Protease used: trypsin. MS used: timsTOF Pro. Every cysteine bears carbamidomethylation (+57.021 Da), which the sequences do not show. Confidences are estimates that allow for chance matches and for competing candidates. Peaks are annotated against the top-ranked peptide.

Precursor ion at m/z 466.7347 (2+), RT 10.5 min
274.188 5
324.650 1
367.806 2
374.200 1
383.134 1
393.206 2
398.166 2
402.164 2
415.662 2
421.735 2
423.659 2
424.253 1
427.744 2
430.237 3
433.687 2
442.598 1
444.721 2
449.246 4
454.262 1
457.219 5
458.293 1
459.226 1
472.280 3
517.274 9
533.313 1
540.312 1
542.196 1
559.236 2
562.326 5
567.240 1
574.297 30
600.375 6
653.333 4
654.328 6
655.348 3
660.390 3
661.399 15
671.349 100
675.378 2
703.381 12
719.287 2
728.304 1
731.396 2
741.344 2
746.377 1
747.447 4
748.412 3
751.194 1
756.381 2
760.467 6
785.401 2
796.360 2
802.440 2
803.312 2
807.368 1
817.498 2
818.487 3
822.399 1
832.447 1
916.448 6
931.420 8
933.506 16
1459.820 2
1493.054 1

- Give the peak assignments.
  y7 at 671.349, y6 at 574.297, y5 at 517.274, y7-NH3 at 654.328, y2 at 274.188, y7-H2O at 653.333, y8 at 785.401, int. PGGAD at 398.166

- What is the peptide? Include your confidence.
  FNPGGADVR, 99%

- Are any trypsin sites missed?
  No.

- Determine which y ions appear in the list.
  y2, y5, y6, y7 and y8.

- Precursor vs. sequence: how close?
  Against the calculated m/z of 466.7329, the error is +3.9 ppm.